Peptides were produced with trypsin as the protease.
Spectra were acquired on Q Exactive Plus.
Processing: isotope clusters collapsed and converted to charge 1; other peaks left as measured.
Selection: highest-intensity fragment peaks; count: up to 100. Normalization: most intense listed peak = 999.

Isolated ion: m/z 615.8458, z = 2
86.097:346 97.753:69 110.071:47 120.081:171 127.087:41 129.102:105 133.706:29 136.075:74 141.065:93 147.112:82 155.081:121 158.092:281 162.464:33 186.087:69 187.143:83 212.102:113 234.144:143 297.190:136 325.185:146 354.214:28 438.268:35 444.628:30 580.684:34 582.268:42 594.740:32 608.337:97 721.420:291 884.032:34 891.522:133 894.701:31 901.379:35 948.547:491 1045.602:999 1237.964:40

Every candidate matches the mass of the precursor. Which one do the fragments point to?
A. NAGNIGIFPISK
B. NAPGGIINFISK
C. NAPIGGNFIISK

It's B: NAPGGIINFISK.

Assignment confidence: 0.99
Interpreted peaks:
147.11  y1 +K
234.14  y2 +S
608.34  y5 +NFI
721.42  y6 +I
891.52  y8 +GI
948.55  y9 +G
1045.60  y10 +P
186.09  b2 +NA
129.10  y1-H2O
158.09  a2
127.09  internal-PG-CO
155.08  internal-PG
212.10  internal-PGG
325.19  internal-PGGI
438.27  internal-PGGII
86.10  imm. L/I
120.08  imm. F